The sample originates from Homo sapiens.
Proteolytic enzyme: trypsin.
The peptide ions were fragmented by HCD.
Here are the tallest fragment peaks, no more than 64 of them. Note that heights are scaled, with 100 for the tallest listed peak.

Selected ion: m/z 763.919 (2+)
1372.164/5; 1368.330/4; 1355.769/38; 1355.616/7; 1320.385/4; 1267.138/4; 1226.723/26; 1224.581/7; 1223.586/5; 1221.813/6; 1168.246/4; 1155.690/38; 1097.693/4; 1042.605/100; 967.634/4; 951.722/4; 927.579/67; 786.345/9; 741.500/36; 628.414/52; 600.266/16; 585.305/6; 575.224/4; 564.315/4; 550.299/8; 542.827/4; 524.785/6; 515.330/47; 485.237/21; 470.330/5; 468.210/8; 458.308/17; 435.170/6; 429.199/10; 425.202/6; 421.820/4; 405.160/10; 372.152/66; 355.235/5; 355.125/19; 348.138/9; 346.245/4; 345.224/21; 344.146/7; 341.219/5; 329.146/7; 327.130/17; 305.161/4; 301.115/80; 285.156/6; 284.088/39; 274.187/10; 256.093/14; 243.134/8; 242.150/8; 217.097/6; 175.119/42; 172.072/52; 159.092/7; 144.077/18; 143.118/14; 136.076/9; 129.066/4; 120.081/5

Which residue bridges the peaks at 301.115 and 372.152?
The distance between the peaks is 71.037, which fits the residue mass of alanine (A), 71.037.

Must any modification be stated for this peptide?
Yes, the peptide bears carbamylation on the N-terminus.

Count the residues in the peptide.
The peptide is 13 residues long.

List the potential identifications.
* (carb)-QEAIDWLLGLAVR 99%

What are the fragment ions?
* 175.119 = y1
* 274.187 = y2
* 345.224 = y3
* 458.308 = y4
* 515.330 = y5
* 628.414 = y6
* 741.500 = y7
* 927.579 = y8
* 1042.605 = y9
* 1155.690 = y10
* 1226.723 = y11
* 1355.769 = y12
* 172.072 = b1
* 301.115 = b2
* 372.152 = b3
* 485.237 = b4
* 600.266 = b5
* 786.345 = b6
* 284.088 = b2-NH3
* 355.125 = b3-NH3
* 468.210 = b4-NH3
* 144.077 = a1
* 242.150 = internal GLA
* 341.219 = internal GLAV
* 355.235 = internal LGLA
* 429.199 = internal EAID
* 159.092 = immonium W

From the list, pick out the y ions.
y1, y2, y3, y4, y5, y6, y7, y8, y9, y10, y11 and y12.

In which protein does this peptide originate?
RNA transcription, translation and transport factor protein (RTRAF, Q9Y224), residues 77 to 89.